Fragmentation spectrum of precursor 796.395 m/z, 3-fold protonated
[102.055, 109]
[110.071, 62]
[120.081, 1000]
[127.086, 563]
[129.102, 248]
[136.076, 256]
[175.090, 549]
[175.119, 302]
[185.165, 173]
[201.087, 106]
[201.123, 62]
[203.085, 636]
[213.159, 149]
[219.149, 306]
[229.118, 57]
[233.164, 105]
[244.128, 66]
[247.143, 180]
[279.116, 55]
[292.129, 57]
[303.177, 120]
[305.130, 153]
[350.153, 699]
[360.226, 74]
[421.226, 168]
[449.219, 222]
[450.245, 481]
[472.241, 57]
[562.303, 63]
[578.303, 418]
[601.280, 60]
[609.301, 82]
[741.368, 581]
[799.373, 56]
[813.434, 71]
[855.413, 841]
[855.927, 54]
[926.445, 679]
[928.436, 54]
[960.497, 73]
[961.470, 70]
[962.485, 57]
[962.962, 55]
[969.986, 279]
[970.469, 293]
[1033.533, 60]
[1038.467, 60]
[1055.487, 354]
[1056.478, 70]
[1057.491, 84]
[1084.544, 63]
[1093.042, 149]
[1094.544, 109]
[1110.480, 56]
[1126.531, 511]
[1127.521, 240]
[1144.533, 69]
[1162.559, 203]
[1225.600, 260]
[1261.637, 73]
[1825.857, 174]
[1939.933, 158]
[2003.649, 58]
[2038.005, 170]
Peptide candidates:
  AMFVIDLDKEVAEANYQFQR | very strong, 99%
Mods: none; Elemental formula: C107H163N27O33S; Matched intensity: 80%; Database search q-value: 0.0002; Neutral mass: 2386.163 Da; Residues the ladder does not order: A1-M2, D8-K9
Marked peaks:
[102.055, 109] imm E
[110.071, 62] ?
[120.081, 1000] imm F
[127.086, 563] ?
[129.102, 248] ?
[136.076, 256] imm Y
[175.090, 549] a(2)+
[175.119, 302] y(1)+
[185.165, 173] internal VI-CO
[201.087, 106] internal AE
[201.123, 62] internal ID-CO
[203.085, 636] b(2)+
[213.159, 149] internal VI
[219.149, 306] internal FV-CO
[229.118, 57] internal ID
[233.164, 105] ?
[244.128, 66] internal DK
[247.143, 180] internal FV
[279.116, 55] internal MF
[292.129, 57] internal YQ
[303.177, 120] y(2)+
[305.130, 153] ?
[350.153, 699] b(3)+
[360.226, 74] internal FVI
[421.226, 168] a(4)+
[449.219, 222] b(4)+
[450.245, 481] y(3)+
[472.241, 57] internal DLDK
[562.303, 63] b(5)+
[578.303, 418] y(4)+
[601.280, 60] ?
[609.301, 82] ?
[741.368, 581] y(5)+
[799.373, 56] y(13)++
[813.434, 71] ?
[855.413, 841] y(6)+
[855.927, 54] y(14)++
[926.445, 679] y(7)+
[928.436, 54] ?
[960.497, 73] ?
[961.470, 70] y(16)-NH3++
[962.485, 57] ?
[962.962, 55] ?
[969.986, 279] y(16)++
[970.469, 293] ?
[1033.533, 60] b(9)+
[1038.467, 60] y(8)-NH3+
[1055.487, 354] y(8)+
[1056.478, 70] ?
[1057.491, 84] ?
[1084.544, 63] y(18)-NH3++
[1093.042, 149] y(18)++
[1094.544, 109] ?
[1110.480, 56] ?
[1126.531, 511] y(9)+
[1127.521, 240] ?
[1144.533, 69] ?
[1162.559, 203] b(10)+
[1225.600, 260] y(10)+
[1261.637, 73] b(11)+
[1825.857, 174] y(15)+
[1939.933, 158] ?
[2003.649, 58] ?
[2038.005, 170] y(17)+

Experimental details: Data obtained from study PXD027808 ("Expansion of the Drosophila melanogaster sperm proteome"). Organism: Drosophila melanogaster. Sperm in LDS buffer with reducing agent, 1D SDS-PAGE, in-gel trypsin digestion; nano C18 EASY-spray column, 120 min acetonitrile gradient; Q Exactive, data-dependent Top 20 MS/MS. The sample: strain: w1118; material: sperm from seminal vesicles; time: 7 days old; medium: cornmeal medium. Proteolytic enzyme: trypsin. Tandem mass spectra were obtained on Q Exactive.